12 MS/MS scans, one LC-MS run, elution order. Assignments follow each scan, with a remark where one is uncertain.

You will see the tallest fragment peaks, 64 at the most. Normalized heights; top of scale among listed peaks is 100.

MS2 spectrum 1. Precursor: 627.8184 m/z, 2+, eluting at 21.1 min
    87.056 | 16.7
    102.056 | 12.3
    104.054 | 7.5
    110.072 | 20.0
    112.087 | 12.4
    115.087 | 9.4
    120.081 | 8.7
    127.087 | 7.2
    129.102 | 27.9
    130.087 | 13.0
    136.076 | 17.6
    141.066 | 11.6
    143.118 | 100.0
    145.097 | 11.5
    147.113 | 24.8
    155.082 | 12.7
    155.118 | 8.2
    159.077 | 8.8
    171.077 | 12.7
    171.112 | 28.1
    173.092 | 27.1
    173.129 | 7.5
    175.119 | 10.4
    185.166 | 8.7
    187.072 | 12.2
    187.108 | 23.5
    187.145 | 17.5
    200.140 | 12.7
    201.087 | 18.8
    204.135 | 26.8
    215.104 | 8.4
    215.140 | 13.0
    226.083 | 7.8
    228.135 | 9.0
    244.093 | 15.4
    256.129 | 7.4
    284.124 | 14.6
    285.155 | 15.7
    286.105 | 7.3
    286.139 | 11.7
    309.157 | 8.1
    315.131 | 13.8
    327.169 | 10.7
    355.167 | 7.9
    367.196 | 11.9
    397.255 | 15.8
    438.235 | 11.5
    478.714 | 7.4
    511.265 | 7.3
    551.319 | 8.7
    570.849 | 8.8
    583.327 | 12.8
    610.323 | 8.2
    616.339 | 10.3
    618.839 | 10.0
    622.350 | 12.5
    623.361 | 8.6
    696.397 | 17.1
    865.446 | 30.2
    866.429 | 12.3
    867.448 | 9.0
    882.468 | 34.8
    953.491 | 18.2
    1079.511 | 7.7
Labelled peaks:
882.468 → y8+
865.446 → y8-NH3+
129.102 → y1-H2O+
173.092 → a2+
147.113 → y1+
110.072 → immonium H
201.087 → b2+
953.491 → y9+
696.397 → y6+
397.255 → y3+
284.124 → b3-H2O+
130.087 → y1-NH3+
583.327 → y5+
102.056 → a1+
355.167 → b4-H2O+
Putative peptide: EATAGELADHLK
Estimated confidence: 0.90
Bond coverage: 7 of 11
Measured neutral mass: 1253.622 Da
Residues the ladder does not order: E1-A2, G5-E6, A8-D9, H10-L11

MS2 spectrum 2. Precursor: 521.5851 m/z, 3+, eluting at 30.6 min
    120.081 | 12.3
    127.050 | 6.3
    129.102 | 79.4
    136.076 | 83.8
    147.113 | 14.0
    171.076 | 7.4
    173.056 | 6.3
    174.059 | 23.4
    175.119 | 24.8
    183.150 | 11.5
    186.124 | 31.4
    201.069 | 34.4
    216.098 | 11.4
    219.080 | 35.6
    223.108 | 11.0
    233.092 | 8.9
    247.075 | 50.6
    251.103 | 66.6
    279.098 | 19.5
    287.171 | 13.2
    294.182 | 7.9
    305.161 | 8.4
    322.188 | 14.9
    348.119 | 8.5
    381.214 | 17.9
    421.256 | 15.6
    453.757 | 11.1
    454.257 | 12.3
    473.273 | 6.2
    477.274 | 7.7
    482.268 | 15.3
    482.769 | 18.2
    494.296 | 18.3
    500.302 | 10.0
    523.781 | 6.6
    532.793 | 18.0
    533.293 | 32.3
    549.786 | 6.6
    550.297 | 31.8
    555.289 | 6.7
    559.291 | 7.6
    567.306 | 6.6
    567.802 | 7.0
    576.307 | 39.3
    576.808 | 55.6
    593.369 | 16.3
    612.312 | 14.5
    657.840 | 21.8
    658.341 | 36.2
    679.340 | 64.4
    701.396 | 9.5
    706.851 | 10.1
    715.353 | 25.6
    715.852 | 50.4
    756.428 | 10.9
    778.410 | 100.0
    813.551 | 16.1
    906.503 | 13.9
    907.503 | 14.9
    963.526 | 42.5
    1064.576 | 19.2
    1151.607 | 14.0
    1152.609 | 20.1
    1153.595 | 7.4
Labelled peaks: none made
Putative peptide: unidentified
Measured neutral mass: 1561.733 Da

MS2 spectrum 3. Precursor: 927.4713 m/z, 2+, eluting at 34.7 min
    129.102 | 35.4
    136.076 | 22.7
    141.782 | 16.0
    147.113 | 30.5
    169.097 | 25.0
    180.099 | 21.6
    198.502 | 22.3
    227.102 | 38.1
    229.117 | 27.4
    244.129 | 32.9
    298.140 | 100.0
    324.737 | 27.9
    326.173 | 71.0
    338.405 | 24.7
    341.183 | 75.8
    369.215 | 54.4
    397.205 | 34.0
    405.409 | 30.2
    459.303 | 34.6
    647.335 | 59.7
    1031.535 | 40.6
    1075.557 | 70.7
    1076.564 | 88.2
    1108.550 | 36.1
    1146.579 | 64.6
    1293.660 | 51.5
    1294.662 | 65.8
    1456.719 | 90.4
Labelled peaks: none made
Putative peptide: unidentified
Measured neutral mass: 1852.928 Da

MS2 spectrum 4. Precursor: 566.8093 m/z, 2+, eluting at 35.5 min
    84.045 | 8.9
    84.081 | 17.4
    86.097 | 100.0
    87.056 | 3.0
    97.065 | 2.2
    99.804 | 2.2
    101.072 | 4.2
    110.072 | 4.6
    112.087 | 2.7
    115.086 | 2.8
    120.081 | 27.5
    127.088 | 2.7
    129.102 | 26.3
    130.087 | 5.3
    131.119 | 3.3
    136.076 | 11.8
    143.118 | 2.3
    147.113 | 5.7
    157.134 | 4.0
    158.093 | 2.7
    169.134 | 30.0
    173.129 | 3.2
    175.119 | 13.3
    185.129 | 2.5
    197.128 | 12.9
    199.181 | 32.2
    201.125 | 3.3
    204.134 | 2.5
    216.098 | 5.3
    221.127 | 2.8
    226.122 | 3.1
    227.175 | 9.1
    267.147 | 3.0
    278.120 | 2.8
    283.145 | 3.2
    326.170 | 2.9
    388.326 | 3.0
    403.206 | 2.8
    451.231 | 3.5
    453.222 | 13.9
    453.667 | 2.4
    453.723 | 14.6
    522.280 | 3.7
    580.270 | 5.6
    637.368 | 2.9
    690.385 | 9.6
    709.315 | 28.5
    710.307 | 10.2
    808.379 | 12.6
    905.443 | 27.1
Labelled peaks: none made
Putative peptide: unidentified
Measured neutral mass: 1131.604 Da

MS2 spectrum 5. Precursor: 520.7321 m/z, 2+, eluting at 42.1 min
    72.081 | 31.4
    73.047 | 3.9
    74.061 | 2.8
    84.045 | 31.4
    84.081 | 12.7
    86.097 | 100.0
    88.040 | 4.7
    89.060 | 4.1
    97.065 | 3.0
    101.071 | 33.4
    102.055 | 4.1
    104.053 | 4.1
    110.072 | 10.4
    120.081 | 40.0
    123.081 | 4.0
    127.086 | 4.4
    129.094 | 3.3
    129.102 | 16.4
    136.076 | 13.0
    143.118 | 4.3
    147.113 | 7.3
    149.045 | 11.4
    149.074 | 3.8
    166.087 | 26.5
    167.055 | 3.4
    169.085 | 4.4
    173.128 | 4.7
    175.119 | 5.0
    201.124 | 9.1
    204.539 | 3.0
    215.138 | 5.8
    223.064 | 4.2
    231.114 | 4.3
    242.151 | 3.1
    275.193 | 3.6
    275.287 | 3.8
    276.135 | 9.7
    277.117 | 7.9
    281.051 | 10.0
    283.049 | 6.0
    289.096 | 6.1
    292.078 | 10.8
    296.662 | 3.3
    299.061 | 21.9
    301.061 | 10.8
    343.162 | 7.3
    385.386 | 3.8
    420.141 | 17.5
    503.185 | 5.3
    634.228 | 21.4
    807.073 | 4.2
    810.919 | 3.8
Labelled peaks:
86.097 → immonium L/I
120.081 → immonium F
101.071 → immonium Q
72.081 → immonium V
84.045 → immonium Q-NH3
166.087 → y1+
634.228 → b5+
420.141 → b3+
292.078 → b2+
276.135 → y2-H2O+
277.117 → y2-NH3+
343.162 → internal-QVD
289.096 → internal-C[Carbamidomethyl]Q
88.040 → immonium D
104.053 → immonium M
242.151 → internal-IQ
Putative peptide: MC[Carbamidomethyl]QVDIQF
Estimated confidence: 0.30
Measured neutral mass: 1039.450 Da

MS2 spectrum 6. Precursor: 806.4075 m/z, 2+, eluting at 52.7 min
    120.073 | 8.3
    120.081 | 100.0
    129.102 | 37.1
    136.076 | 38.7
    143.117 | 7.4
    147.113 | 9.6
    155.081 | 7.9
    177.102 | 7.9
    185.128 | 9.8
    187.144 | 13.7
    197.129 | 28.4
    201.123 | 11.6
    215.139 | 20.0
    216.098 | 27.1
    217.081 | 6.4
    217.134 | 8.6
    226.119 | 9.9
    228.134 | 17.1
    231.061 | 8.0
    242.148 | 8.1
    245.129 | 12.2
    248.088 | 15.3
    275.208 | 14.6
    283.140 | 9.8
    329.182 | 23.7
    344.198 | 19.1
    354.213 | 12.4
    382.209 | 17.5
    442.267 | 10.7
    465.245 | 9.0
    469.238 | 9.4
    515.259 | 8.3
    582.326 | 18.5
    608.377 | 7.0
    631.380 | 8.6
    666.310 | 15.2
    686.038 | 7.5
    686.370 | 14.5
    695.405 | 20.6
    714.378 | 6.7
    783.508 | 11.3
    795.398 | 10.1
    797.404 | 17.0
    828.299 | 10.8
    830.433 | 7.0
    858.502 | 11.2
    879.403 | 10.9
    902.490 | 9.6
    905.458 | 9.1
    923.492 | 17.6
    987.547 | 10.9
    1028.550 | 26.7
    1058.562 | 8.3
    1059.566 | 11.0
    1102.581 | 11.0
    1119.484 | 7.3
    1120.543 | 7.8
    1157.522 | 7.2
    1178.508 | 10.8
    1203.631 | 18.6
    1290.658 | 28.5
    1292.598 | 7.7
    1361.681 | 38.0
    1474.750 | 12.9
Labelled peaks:
120.081 → immonium F
136.076 → immonium Y
216.098 → b2+
329.182 → b3+
797.404 → precursor-H2O++
248.088 → y2+
666.310 → y6+
442.267 → b4+
231.061 → y2-NH3+
Putative peptide: SQLLVQNYTGFLND
Estimated confidence: 0.70
Measured neutral mass: 1610.800 Da
Probably co-isolated: ITFPGAGVSLIASSEENINEIKK [z=3] - y1+ 147.113, b2+ 215.139, y2+ 275.208, y5+ 631.380, y7+ 858.502, y8+ 987.547, y11+ 1290.658

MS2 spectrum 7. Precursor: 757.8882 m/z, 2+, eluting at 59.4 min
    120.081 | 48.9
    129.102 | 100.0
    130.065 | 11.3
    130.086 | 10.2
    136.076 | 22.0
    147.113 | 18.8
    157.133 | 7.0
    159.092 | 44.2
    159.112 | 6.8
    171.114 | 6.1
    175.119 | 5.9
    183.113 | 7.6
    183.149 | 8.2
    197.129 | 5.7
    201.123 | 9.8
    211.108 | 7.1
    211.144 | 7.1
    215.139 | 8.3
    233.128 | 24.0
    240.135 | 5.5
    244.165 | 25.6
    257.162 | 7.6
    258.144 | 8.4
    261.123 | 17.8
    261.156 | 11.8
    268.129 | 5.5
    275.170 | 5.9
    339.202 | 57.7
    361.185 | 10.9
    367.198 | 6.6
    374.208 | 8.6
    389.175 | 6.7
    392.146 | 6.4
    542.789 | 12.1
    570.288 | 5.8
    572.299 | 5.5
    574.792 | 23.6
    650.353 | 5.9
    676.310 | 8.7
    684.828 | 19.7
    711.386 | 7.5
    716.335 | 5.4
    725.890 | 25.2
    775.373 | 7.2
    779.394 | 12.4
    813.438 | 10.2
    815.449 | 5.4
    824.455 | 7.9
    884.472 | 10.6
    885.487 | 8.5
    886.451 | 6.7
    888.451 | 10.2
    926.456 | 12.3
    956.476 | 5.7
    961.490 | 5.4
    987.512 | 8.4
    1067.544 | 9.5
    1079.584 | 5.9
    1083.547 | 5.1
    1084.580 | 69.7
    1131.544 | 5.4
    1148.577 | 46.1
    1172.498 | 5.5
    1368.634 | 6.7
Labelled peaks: none made
Putative peptide: unassigned
Measured neutral mass: 1513.762 Da

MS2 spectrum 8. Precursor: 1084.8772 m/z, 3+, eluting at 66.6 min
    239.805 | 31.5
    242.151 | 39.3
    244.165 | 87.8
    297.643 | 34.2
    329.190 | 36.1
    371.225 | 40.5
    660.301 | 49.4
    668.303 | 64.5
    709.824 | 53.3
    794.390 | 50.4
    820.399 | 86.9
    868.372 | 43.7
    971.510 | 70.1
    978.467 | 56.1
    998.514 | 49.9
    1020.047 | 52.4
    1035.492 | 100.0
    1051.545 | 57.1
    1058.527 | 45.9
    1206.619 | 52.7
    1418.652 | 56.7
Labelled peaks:
1035.492 → y10+
820.399 → y7+
1418.652 → b14+
978.467 → y9+
709.824 → b14++
660.301 → b13++
Putative peptide: ITAAM[Oxidation]DKLDDGDGVLVFVDILGGTPSNTVM[Oxidation]R
Estimated confidence: 0.60
Measured neutral mass: 3251.610 Da

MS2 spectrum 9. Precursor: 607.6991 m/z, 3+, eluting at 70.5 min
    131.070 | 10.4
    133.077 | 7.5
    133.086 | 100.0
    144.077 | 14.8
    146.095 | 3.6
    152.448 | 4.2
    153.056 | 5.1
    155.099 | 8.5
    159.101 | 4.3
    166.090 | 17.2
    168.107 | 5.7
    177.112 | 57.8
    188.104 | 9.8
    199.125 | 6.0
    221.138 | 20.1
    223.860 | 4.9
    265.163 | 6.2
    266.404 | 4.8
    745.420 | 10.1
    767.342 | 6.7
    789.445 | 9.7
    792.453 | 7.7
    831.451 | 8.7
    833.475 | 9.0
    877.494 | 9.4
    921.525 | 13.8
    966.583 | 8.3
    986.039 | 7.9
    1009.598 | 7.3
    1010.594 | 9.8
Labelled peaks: none made
Putative peptide: none found
Measured neutral mass: 1820.075 Da

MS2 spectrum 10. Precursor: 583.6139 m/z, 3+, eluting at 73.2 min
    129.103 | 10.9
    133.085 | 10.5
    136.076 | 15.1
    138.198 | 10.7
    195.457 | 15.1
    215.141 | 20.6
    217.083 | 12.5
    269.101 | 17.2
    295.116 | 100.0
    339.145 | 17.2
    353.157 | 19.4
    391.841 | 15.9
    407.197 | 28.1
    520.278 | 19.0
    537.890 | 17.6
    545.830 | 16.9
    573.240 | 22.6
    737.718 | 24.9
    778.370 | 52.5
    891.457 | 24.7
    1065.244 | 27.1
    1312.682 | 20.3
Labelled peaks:
778.370 → y6+
407.197 → y3+
891.457 → y7+
520.278 → y4+
217.083 → b2+
129.103 → y1-H2O+
Putative peptide: SEENLADVIEELMEK
Estimated confidence: 0.90
Bond coverage: 5 of 14
Measured neutral mass: 1747.820 Da
Residues the ladder does not order: S1-E2, E3-V8, M13-K15

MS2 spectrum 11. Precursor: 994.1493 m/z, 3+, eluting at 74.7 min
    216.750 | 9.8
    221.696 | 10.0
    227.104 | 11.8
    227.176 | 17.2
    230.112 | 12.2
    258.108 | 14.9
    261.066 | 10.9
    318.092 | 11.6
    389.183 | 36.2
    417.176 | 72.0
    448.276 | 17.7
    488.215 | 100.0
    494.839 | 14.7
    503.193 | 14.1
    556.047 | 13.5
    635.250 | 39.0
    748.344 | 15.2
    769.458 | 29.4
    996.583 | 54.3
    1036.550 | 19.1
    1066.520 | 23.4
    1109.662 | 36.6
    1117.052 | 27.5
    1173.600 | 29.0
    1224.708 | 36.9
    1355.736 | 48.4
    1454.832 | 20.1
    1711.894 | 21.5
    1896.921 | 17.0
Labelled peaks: none made
Putative peptide: no peptide assigned
Measured neutral mass: 2979.426 Da

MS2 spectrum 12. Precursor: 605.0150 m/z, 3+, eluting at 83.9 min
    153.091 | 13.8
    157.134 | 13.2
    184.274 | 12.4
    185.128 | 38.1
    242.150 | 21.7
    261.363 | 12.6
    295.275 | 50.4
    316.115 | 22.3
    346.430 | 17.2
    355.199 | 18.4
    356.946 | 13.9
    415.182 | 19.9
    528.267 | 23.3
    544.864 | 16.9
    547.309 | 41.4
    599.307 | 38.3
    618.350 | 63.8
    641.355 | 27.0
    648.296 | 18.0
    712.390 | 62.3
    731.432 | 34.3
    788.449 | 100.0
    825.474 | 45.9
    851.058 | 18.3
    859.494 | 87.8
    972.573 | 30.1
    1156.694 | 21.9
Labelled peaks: none made
Putative peptide: no confident match
Measured neutral mass: 1812.023 Da

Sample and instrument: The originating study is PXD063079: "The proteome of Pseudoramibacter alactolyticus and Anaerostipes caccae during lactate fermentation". Species in the dataset: Anaerostipes caccae and Pseudoramibacter alactolyticus. Conditions of this sample: material: cells; time: mid-exponential phase. Proteins were cut into peptides with trypsin. Acquired on Q Exactive with HCD.